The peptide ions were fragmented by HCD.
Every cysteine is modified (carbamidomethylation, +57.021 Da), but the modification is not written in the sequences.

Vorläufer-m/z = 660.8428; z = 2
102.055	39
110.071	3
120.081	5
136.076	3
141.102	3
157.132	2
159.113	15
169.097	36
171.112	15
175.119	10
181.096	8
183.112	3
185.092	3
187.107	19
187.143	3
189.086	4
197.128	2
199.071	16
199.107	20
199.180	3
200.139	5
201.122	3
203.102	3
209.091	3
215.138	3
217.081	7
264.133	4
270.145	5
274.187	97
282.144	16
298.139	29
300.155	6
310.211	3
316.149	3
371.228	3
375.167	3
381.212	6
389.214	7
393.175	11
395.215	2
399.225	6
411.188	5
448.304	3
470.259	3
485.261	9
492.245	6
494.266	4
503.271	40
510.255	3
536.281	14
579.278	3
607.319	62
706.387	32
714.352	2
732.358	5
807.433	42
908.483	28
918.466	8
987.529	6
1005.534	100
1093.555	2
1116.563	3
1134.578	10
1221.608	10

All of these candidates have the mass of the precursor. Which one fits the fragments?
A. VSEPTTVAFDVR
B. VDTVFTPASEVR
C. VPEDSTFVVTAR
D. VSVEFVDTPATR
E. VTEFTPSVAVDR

A (VSEPTTVAFDVR). Matches (b and y ions) = 14 for A, 7 for B, 3 for C, 4 for D and 4 for E.

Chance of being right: 0.99
Peak identities:
175.119: y1
274.187: y2
389.214: y3
536.281: y4
607.319: y5
706.387: y6
807.433: y7
908.483: y8
1005.534: y9
503.271: y9^2+
1134.578: y10
1221.608: y11
187.107: b2
316.149: b3
395.215: y7-18^2+
987.529: y9-18
494.266: y9-18^2+
1116.563: y10-18
169.097: b2-18
298.139: b3-18
159.113: a2
171.112: VA internal
181.096: PT-18 internal
183.112: TV-18 internal
185.092: TT-18 internal
189.086: SE-28 internal
199.071: SE-18 internal
199.107: PT internal
201.122: TV internal
203.102: TT internal
217.081: SE internal
282.144: PTT-18 internal
300.155: PTT internal
399.225: PTTV internal
470.259: PTTVA internal
102.055: immonium E
120.081: immonium F